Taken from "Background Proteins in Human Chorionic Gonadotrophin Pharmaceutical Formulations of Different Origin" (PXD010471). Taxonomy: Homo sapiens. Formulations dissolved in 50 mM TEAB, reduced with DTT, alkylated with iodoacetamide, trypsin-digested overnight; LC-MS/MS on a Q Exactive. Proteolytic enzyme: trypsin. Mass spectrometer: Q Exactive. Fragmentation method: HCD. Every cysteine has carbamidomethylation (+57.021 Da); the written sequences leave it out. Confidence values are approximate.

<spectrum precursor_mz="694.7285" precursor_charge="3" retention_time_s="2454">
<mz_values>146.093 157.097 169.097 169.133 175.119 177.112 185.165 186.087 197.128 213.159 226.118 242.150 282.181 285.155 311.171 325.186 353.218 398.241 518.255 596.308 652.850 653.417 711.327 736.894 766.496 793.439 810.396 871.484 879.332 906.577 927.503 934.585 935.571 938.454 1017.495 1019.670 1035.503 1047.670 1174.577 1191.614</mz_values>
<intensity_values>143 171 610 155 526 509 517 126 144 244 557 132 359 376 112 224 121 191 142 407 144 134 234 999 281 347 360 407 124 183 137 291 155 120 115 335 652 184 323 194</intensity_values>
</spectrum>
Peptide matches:
1. RVLQGVLPALPQVVCNYR (99%)
Modified residues: only the fixed ones | Error: +3.3 ppm | Explained intensity: 41% | Bonds covered: 9 of 17 | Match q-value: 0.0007 | Cleavage: one end was not made by the enzyme | Order taken from the database: R1-Q4, G5-V6, P8-A9, V14-Y17
Ions assigned:
- y1, 175.119
- LPA internal, 282.181
- QGV internal, 285.155
- PQV internal, 325.186
- VLQG internal, 398.241
- y8(2+), 518.255
- b6, 653.417
- y5, 711.327
- b7, 766.496
- y14(2+), 793.439
- y6, 810.396
- b9, 934.585
- y7, 938.454
- a10, 1019.670
- y8, 1035.503
- b10, 1047.670